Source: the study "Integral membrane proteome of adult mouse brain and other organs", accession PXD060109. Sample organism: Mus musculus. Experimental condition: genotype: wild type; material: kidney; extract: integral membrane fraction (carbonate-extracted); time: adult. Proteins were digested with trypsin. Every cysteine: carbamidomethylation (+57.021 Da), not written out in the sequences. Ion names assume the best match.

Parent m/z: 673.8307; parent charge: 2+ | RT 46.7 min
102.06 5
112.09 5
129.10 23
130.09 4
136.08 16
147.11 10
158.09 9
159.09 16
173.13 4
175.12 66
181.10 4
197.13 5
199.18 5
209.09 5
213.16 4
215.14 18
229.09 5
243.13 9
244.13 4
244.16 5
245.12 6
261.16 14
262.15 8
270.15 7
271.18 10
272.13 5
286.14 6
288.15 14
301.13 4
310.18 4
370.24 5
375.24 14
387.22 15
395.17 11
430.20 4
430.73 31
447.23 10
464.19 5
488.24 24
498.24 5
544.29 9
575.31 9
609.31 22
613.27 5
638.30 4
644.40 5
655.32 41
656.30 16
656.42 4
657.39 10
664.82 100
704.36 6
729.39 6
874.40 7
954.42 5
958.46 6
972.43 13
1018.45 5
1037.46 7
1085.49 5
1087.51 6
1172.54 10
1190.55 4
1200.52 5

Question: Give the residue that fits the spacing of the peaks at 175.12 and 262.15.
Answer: The interval measures 87.03 and matches serine (S), residue mass 87.03.

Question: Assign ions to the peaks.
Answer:
175.12 → y1 +R
262.15 → y2 +S
375.24 → y3 +L
575.31 → y5 +AE
704.36 → y6 +E
430.73 → y7²⁺ +R
488.24 → y8²⁺ +D
609.31 → y10²⁺ +LE
243.13 → b2 +EL
972.43 → b8
1085.49 → b9 +L
1172.54 → b10 +S
158.09 → y1-NH3
245.12 → y2-NH3
958.46 → y8-NH3
1087.51 → y9-NH3
954.42 → b8-H2O
102.06 → a1
215.14 → a2
664.82 → precursor-H2O²⁺
272.13 → DR internal
112.09 → imm R-NH3

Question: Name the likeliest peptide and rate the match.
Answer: ELEDREAELSR, probability 99%

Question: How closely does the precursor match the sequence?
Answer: We calculate m/z 673.8310, so the error is -0.4 ppm.